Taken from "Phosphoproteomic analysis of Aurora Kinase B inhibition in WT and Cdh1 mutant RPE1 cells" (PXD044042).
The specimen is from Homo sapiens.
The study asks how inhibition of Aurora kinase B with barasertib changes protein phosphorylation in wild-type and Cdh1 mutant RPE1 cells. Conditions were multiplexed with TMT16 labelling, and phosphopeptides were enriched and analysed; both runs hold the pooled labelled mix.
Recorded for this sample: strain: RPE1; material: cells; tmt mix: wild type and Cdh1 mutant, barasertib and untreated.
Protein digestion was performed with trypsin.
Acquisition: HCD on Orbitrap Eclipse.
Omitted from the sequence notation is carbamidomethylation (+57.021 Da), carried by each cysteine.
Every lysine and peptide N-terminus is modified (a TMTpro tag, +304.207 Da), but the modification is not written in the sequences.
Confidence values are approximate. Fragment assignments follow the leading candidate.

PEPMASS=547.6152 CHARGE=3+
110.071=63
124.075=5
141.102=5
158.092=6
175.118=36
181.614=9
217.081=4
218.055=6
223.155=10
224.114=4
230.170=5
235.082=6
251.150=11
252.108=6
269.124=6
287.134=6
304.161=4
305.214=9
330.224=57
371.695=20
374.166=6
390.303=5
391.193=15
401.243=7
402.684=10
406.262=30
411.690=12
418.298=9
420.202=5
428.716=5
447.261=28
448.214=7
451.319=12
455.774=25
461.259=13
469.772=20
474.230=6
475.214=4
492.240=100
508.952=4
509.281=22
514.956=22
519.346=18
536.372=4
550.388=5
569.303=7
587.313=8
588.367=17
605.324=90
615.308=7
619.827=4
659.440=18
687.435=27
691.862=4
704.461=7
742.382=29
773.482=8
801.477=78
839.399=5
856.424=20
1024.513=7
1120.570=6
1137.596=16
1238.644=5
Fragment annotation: {"y1 +R": 175.118, "y2 +E": 304.161, "y3 +S": 391.193, "y4 +T": 492.240, "y5 +L": 605.324, "y6 +H": 742.382, "y6^2": 371.695, "y7 +N": 856.424, "y7^2": 428.716, "b1 +T": 406.262, "b2 +L": 519.346, "y1-NH3": 158.092, "y2-NH3": 287.134, "y3-NH3": 374.166, "y4-H2O": 474.230, "y4-NH3": 475.214, "y5-H2O": 587.313, "y7-NH3": 839.399, "y7-NH3^2": 420.202, "y9-H3PO4": 1024.513, "y10-H3PO4": 1137.596, "y10-H3PO4^2": 569.303, "b3-H3PO4": 588.367, "b4-H3PO4": 687.435, "b5-H3PO4": 801.477, "b6-H3PO4^2": 469.772, "parent-H3PO4^3": 514.956, "int(SE)": 217.081, "int(HL-CO)": 223.155, "int(NH-CO)": 224.114, "int(HL)": 251.150, "int(NH)": 252.108, "imm(H)": 110.071, "intact tag": 305.214}
Best match: TLS(ph)VNHLTSER
P(correct): 0.99
Lower-ranked matches: none found
Modified residues: phosphorylation on S3 | Calculated monoisotopic mass: 1639.8255 Da | Precursor error: -1.1 ppm | Share of listed intensity explained: 69% | Cleavages seen: 9 of 10 | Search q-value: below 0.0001 | Measured neutral mass: 1639.824 Da | Order not fixed by the main ion series: S3-V4